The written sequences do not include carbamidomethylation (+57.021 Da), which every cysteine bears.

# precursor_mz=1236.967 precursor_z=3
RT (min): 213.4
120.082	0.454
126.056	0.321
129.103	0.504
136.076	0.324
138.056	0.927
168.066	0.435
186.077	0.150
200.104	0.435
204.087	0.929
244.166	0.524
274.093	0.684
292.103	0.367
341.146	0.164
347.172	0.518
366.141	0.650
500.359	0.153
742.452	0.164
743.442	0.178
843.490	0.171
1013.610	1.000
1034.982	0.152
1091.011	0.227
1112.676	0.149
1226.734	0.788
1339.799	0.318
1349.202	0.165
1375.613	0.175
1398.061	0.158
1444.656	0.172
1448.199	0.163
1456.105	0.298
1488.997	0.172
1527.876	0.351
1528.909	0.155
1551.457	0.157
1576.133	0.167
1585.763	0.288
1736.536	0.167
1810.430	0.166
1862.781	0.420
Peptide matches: {"SN[Deamidated]EGKLEGLTDEFEELEFLSTINVGLTSIANLPK": 0.85}
Mods: deamidation on N2
Calculated mass: 3707.8669 Da
Source protein: Acidic leucine-rich nuclear phosphoprotein 32 family member A (ANP32A, P39687)
Protein positions: 29-62
Measured neutral mass: 3707.879 Da
Stretches of unproven order: S1-F18, S20-T21, G25-L26, S28-L32, P33-K34
Explained peaks: y10 at 1013.61, y12 at 1226.73, y2 at 244.17, y1-H2O at 129.10, immonium F at 120.08, y15 at 1527.88, y13 at 1339.80, y8 at 843.49, y7 at 742.45, b18 2+ at 1034.98, y11 at 1112.68

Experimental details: Sample source (organism): Homo sapiens. Conditions of this sample: strain: MDA-MB-231 bone tropic 1833 subclone; material: conditioned medium (secretome); treatment: normoxia (21% oxygen); time: 24 h; medium: serum-free DMEM; method: label-free. Proteins were subjected to digestion with trypsin. The experiment used HCD for fragmentation.